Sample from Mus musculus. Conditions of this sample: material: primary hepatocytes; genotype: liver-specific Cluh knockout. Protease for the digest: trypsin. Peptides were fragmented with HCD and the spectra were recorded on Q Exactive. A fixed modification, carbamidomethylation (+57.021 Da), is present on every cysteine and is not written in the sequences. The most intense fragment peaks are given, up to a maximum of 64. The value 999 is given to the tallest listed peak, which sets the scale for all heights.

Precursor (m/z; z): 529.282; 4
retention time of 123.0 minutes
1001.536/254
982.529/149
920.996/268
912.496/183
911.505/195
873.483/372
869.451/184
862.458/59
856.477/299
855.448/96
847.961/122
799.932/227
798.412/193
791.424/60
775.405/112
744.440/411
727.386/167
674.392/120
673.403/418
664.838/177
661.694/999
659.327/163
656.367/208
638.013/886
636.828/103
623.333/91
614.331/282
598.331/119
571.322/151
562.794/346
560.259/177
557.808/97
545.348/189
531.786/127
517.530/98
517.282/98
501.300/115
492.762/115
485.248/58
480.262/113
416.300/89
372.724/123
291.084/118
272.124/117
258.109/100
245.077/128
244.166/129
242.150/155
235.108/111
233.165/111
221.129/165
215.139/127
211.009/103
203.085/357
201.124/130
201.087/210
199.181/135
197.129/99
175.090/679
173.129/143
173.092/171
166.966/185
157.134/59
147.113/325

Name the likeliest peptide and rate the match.
MAAELARQELQEAQERLK (confidence 99%)

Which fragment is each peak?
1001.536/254 [y8]
982.529/149 [none]
920.996/268 [y15(2+)]
912.496/183 [y15-17(2+)]
911.505/195 [none]
873.483/372 [y7]
869.451/184 [none]
862.458/59 [none]
856.477/299 [y14(2+)]
855.448/96 [none]
847.961/122 [y14-17(2+)]
799.932/227 [y13(2+)]
798.412/193 [none]
791.424/60 [y13-17(2+)]
775.405/112 [none]
744.440/411 [y6]
727.386/167 [none]
674.392/120 [none]
673.403/418 [y5]
664.838/177 [none]
661.694/999 [y17(3+)]
659.327/163 [none]
656.367/208 [y5-17]
638.013/886 [y16(3+)]
636.828/103 [none]
623.333/91 [none]
614.331/282 [y15(3+)]
598.331/119 [none]
571.322/151 [y14(3+)]
562.794/346 [none]
560.259/177 [none]
557.808/97 [y9(2+)]
545.348/189 [y4]
531.786/127 [none]
517.530/98 [none]
517.282/98 [none]
501.300/115 [none]
492.762/115 [y8-17(2+)]
485.248/58 [int(ARQE)]
480.262/113 [none]
416.300/89 [y3]
372.724/123 [y6(2+)]
291.084/118 [none]
272.124/117 [int(AAE)]
258.109/100 [int(QE)]
245.077/128 [none]
244.166/129 [none]
242.150/155 [int(LQ)]
235.108/111 [none]
233.165/111 [none]
221.129/165 [none]
215.139/127 [none]
211.009/103 [none]
203.085/357 [b2]
201.124/130 [none]
201.087/210 [int(AE)]
199.181/135 [none]
197.129/99 [none]
175.090/679 [a2]
173.129/143 [none]
173.092/171 [int(AE-28)]
166.966/185 [none]
157.134/59 [none]
147.113/325 [y1]